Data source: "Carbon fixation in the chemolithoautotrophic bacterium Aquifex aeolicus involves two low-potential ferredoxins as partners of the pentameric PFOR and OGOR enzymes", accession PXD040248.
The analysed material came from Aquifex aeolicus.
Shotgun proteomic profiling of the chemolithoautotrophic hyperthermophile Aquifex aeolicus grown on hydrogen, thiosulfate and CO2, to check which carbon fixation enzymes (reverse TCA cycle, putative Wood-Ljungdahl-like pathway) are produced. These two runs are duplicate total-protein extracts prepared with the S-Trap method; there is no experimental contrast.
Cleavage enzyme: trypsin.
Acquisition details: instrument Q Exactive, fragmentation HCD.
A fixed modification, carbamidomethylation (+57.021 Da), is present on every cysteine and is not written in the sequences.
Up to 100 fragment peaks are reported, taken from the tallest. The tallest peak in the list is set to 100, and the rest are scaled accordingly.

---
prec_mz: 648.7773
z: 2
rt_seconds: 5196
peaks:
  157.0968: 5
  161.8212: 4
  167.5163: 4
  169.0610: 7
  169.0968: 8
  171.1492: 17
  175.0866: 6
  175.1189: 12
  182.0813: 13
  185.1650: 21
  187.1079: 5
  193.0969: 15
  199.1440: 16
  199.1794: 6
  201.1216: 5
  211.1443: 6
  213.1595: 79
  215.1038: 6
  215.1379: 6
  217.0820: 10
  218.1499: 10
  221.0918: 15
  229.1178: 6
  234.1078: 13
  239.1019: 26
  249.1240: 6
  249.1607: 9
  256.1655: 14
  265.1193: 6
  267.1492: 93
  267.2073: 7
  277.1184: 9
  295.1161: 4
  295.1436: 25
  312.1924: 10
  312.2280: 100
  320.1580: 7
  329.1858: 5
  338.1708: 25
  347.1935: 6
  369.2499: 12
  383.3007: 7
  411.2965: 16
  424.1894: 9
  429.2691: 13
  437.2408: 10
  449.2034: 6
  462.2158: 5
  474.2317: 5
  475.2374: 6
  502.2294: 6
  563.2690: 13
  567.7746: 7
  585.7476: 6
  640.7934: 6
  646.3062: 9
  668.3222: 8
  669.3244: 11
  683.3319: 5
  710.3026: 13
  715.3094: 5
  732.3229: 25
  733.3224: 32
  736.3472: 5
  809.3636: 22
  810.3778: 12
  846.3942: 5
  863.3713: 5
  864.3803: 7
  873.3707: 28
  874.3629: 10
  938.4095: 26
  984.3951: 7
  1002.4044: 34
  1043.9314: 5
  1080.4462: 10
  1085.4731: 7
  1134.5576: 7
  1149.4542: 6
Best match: FFEYM(+15.99)TDEAK
Reliability: confident, 99%
Monoisotopic mass: 1295.5380 Da; Mass error: +1.6 ppm; Matched intensity: 30%; Cleavages seen: 8 of 9; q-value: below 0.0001; Taxon: Aquifex aeolicus; Neutral mass: 1295.540 Da
Peaks accounted for:
201.1216,y2-NH3
218.1499,y2
267.1492,a2
295.1436,b2
329.1858,y3-H2O
347.1935,y3
424.1894,b3
462.2158,y4
563.2690,y5
646.3062,y6-CH4SO
710.3026,y6
809.3636,y7-CH4SO
873.3707,y7
938.4095,y8-CH4SO
984.3951,y8-H2O
1002.4044,y8
1085.4731,y9-CH4SO
1149.4542,y9